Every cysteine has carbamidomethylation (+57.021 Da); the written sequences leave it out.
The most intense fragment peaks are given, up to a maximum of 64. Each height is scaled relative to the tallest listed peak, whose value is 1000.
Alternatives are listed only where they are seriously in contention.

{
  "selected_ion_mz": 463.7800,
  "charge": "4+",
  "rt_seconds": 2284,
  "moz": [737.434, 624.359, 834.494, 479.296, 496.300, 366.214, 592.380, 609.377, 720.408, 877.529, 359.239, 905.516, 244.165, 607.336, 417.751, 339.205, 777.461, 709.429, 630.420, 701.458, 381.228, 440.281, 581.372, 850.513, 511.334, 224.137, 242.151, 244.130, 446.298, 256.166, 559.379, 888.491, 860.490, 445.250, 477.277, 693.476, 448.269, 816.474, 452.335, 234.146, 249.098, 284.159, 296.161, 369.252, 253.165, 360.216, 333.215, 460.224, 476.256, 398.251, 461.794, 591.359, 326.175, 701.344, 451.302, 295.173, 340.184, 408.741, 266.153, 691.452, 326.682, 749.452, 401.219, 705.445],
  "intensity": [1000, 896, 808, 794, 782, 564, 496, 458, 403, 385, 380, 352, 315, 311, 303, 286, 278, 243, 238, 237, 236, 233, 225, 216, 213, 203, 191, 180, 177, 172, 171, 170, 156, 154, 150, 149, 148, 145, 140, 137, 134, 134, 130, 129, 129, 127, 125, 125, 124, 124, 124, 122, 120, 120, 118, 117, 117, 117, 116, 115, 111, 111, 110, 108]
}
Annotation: 359.239 [y3 +LAR] | 496.300 [y4 +H] | 624.359 [y5 +Q] | 737.434 [y6 +I] | 834.494 [y7 +P] | 417.751 [y7(2+)] | 905.516 [y8 +A] | 242.151 [b2 +IQ] | 511.334 [b4 +LR] | 850.513 [b7 +PLE] | 607.336 [y5-17] | 720.408 [y6-17] | 888.491 [y8-17] | 224.137 [b2-18] | 591.359 [b5-17] | 339.205 [int. PIQ] | 340.184 [int. PLE] | 398.251 [int. QLR]
Sequences that fit:
1. IQLRPLEPAPIQHLAR [0.99]
Formula: C84H142N26O21
Calculated mass: 1851.0843 Da
Mass error: +3.6 ppm
Explained intensity: 43%
Cleavages seen: 9 of 15
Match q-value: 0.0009
Precursor neutral mass: 1851.091 Da
Stretches of unproven order: I1-Q2, L3-R4, P5-E7, L14-R16

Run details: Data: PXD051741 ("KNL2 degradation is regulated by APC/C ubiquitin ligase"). Sample organism: Arabidopsis thaliana. Experimental condition: extract: IgG bead affinity purification, in-gel tryptic digest. Digest: trypsin. Spectra were acquired on maXis.